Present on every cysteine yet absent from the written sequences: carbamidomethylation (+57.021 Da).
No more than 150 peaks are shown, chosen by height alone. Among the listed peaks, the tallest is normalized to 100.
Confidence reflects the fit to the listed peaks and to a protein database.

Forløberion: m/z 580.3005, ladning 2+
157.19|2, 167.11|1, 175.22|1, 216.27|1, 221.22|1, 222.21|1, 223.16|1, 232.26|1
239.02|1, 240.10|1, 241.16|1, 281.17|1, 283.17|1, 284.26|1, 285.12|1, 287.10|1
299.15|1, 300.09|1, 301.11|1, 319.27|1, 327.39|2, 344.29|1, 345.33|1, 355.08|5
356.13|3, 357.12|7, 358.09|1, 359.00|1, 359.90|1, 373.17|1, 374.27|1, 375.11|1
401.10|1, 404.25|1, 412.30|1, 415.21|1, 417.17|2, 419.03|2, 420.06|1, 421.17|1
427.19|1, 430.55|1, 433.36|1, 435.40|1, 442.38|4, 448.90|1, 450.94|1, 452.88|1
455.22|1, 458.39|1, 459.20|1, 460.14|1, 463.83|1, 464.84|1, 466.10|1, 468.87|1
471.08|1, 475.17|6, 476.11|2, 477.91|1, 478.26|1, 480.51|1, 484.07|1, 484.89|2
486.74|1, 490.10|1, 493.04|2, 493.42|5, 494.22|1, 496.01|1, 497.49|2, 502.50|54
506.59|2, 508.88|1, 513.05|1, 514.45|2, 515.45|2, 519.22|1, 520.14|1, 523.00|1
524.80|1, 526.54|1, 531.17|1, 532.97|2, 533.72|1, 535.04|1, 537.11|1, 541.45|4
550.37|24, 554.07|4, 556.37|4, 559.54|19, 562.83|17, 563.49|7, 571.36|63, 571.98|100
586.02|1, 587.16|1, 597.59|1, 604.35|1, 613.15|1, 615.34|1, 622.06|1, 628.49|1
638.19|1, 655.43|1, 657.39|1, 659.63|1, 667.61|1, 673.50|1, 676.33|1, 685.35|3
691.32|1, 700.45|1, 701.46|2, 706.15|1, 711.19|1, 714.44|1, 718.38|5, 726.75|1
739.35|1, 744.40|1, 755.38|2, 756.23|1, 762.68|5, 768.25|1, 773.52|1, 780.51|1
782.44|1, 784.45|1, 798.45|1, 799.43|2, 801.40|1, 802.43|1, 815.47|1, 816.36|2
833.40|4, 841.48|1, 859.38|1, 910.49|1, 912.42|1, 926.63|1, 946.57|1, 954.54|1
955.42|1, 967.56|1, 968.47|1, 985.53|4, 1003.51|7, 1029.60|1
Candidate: GIRDNERSGR (prob. 99%)
Mods: none
Chemical formula: C44H78N20O17
Backbone bonds with an ion: 5 of 9
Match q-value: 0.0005
Observed mass: 1158.586 Da
Residues whose order the peaks leave open: G1-R3, R7-G9
Fragment assignments: p-H2O++ at 571.36, y4 at 475.17, y6 at 718.38, b9++ at 493.42, b4 at 442.38, y7 at 833.40, b9 at 985.53, b5 at 556.37, b6 at 685.35, b3 at 327.39, y4 13C at 476.11

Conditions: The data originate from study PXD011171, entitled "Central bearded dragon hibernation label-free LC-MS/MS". Sample species: Pogona vitticeps. Proteolysis was carried out with trypsin. Acquisition instrument: Orbitrap Fusion Lumos. Expect fragment mass errors of up to 0.5 m/z.